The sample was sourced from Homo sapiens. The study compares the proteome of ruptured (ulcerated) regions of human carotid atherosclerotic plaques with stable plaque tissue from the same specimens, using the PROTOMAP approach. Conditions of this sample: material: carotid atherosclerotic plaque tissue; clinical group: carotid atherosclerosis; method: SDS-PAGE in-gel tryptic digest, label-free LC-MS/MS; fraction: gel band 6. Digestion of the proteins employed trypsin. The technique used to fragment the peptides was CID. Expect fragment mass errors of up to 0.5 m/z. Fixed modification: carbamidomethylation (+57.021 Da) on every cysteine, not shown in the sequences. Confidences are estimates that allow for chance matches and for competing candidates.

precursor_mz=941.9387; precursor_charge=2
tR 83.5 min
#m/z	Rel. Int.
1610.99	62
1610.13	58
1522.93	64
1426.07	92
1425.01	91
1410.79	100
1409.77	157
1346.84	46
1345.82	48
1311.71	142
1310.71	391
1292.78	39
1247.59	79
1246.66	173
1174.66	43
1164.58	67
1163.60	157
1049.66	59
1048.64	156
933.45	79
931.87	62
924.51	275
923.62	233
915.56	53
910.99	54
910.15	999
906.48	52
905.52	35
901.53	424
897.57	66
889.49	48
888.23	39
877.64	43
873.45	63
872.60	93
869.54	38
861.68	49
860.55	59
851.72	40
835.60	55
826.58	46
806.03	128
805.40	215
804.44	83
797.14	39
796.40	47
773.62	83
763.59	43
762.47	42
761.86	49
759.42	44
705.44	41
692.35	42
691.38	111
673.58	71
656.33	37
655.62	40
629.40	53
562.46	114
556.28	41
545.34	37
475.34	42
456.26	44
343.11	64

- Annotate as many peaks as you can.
  y4 475.34; y5 +S 562.46; y6 +E 691.38; y7 +I 804.44; y9 +DE 1048.64; y10 +D 1163.60; y11 +M[+15.9949] 1310.71; y12 +V 1409.77; y12^2 705.44; y13 +L 1522.93; y14^2 +S 805.40; b7 835.60; y6-18 673.58; y8-18 915.56; y11-18 1292.78; b3-18 343.11; b4-18 456.26; b10-18 1174.66; y9 13C 1049.66; y11 13C 1311.71; y12 13C 1410.79

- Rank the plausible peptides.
  CLSLVM[+15.9949]DDEIESEAKK, 0.99

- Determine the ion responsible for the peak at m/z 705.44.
  What appears at m/z 705.44 is y12^2, namely the last 12 residues (VMDDEIESEAKK), charge 2+.